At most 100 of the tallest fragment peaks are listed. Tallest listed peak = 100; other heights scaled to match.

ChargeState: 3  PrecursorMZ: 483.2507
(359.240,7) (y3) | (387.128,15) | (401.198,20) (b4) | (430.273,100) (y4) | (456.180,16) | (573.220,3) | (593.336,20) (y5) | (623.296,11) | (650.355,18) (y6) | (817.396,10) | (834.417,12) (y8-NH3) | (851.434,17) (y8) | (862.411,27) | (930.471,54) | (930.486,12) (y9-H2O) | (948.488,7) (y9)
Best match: DTIAVPSNGYAAIR
Conf.: 0.99
Modified residues: none
Chemical formula: C63H102N18O21
Precursor mass error: -11.3 ppm
Matched intensity: 61%
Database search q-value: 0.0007
Protein: Laccase BP76 (A0A0S3AND7)

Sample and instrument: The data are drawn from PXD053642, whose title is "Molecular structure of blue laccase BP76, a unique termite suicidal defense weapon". Sample origin: Neocapritermes taracua. Sample details: material: purified blue laccase BP76 protein; extract: LysC and trypsin digest. Proteolytic enzyme: trypsin. The spectra were recorded on timsTOF SCP.